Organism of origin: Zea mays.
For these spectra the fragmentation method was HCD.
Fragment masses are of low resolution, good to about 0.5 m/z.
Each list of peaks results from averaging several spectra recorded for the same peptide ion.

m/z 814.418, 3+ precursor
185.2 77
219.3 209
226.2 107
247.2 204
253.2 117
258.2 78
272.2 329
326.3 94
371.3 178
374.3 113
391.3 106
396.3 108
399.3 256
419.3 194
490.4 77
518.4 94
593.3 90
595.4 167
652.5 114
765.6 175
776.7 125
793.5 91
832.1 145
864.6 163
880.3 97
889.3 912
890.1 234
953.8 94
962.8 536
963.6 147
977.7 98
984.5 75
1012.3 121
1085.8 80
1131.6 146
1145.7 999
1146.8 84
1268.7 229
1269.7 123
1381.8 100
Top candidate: GDVFVFPQGLIHFQFNPVHDK - 0.99
Chemical formula: C117H165N29O29; Calculated monoisotopic mass: 2440.2328 Da; Explained intensity: 65%; Cleavages seen: 12 of 20; Residues the ladder does not order: G1-V3, P7-Q8, G9-L10, F15-N16, P17-V18, H19-K21
What each peak is: b3 = 272.2; a4 = 391.3; y3 = 399.3; b4 = 419.3; a5 = 490.4; b5 = 518.4; y15+++ = 593.3; y5 = 595.4; y13++ = 776.7; b14++ = 793.5; y15++ = 889.3; y16++ = 962.8; y8 = 984.5; y17++ = 1012.3; y18++ = 1085.8; y9 = 1131.6; a11 = 1145.7; y10 = 1268.7; y10 isotope = 1269.7; y11 = 1381.8